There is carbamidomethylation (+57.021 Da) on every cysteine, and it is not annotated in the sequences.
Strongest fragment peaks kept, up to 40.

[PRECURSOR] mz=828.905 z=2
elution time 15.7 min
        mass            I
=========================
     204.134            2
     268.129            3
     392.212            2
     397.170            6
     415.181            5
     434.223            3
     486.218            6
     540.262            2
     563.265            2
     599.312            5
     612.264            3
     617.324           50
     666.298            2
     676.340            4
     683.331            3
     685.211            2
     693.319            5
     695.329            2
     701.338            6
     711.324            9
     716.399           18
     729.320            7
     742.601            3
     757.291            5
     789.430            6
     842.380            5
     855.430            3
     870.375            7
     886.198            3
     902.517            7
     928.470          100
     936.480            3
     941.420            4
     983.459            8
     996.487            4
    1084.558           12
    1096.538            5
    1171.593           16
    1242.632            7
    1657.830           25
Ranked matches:
#1 [Formyl]-EKEASGVPDVPGAASSK (confidence 0.30)
#2 EK[Formyl]EASGVPDVPGAASSK (confidence 0.05)
#3 another sequence or form (confidence 0.65)
Precursor neutral mass: 1655.795 Da
Identified fragments for the first candidate: 268.13 [b2-H2O], 392.21 [y4], 397.17 [b3-H2O], 415.18 [b3], 486.22 [b4], 599.31 [y7-H2O], 612.26 [b6-H2O], 617.32 [y7], 711.32 [b7-H2O], 716.40 [y8], 928.47 [y10], 941.42 [b9], 1084.56 [y12], 1171.59 [y13], 1242.63 [y14]

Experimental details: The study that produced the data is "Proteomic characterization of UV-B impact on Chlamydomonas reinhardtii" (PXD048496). This one is from Chlamydomonas reinhardtii. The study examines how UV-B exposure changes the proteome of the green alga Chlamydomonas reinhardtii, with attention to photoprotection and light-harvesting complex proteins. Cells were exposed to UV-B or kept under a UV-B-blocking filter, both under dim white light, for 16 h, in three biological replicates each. Experimental condition: material: cells, membrane-enriched pellet; treatment: UV-B; time: 16 h; medium: High Salt Medium. Peptides were generated by digestion with trypsin. Data were collected on Q Exactive HF.